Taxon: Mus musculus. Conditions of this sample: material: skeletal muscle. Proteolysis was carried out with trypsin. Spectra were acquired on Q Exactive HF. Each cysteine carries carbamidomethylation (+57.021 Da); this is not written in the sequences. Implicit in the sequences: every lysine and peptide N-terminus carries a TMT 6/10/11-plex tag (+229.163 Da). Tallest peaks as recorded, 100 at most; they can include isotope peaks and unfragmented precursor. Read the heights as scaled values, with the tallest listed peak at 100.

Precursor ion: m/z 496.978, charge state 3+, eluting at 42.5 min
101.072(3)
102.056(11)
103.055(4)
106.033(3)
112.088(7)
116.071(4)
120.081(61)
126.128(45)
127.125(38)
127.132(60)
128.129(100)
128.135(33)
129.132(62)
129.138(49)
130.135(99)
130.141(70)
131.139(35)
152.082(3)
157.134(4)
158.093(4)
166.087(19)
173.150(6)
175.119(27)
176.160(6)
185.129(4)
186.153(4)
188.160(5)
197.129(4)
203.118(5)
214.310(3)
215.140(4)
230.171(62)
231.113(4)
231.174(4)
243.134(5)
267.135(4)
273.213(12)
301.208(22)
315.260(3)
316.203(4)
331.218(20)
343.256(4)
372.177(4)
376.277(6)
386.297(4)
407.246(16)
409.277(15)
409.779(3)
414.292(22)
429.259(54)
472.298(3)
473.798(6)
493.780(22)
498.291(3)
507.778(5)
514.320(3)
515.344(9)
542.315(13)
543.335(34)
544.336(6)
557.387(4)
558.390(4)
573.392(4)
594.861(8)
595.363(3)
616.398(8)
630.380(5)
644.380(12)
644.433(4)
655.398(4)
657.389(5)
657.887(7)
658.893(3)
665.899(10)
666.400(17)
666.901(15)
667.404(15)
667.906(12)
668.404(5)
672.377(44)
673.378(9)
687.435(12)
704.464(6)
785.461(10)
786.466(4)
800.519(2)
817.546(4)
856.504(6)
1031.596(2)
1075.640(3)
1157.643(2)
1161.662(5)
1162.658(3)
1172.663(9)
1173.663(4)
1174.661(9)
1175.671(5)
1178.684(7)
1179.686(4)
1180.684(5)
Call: ALEELATKR, probability 0.99
Molecular formula: C60[13C]8H119N15[15N]2O19; Share of listed intensity explained: 67%; Cleavages seen: 7 of 8; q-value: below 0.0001; Source protein: Tubulin polymerization-promoting protein family member 3 (Tppp3, Q9CRB6); Protein positions: 78-86; Neutral mass: 1487.912 Da
Fragment matches:
175.119: y(1)
704.464: y(4)
817.546: y(5)
409.277: y(5)^2+
473.798: y(6)^2+
316.203: y(6)^3+
1075.640: y(7)
594.861: y(8)^2+
301.208: b(1)
414.292: b(2)
543.335: b(3)
672.377: b(4)
785.461: b(5)
856.504: b(6)
158.093: y(1)-NH3
616.398: y(3)-NH3
687.435: y(4)-NH3
800.519: y(5)-NH3
273.213: a(1)
386.297: a(2)
515.344: a(3)
644.380: a(4)
372.177: internal LEE
102.056: E immonium
112.088: R-NH3 immonium
230.171: intact tag
126.128: tag reporter
127.125: tag reporter
127.132: tag reporter
128.129: tag reporter
128.135: tag reporter
129.132: tag reporter
129.138: tag reporter
130.135: tag reporter
130.141: tag reporter
131.139: tag reporter
231.174: intact tag isotope
409.779: y(5)^2+ isotope
544.336: b(3) isotope
595.363: y(8)^2+ isotope
673.378: b(4) isotope
786.466: b(5) isotope